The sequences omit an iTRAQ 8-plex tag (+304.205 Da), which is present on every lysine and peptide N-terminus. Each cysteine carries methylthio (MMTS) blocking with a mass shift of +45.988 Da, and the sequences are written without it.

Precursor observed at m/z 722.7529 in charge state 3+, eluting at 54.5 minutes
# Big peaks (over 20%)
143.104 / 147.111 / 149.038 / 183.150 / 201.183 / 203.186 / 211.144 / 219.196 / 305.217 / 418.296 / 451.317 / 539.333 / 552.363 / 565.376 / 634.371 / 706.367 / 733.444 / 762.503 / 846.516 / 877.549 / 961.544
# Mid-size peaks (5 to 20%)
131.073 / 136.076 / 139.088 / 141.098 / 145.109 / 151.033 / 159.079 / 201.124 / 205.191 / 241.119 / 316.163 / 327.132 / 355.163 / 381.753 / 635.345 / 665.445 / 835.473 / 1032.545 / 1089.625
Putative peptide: ISEVLDAGTVDPLTK
Match confidence: 99%
Theoretical neutral mass: 2165.2405 Da
Matched intensity: 52%
Source protein: Serpin B8 (SERPINB8, P50452)
Location: 144-158
Residues whose order the peaks leave open: S2-E3, A7-G8, T9-D11
Explained peaks: int. PL-CO = 183.15, int. TV = 201.12, int. PL = 211.14, y4^2 = 381.75, b1 = 418.30, y1 = 451.32, y7^2 = 539.33, y2 = 552.36, b3 = 634.37, y3 = 665.45, b4 = 733.44, y4 = 762.50, b5 = 846.52, b6 = 961.54, b8 = 1089.63

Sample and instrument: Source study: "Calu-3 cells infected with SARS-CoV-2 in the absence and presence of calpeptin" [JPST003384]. The biological source of the sample is Homo sapiens. The sample: strain: Calu-3; material: cells. The proteins were cleaved with trypsin. MS instrument: TripleTOF 5600.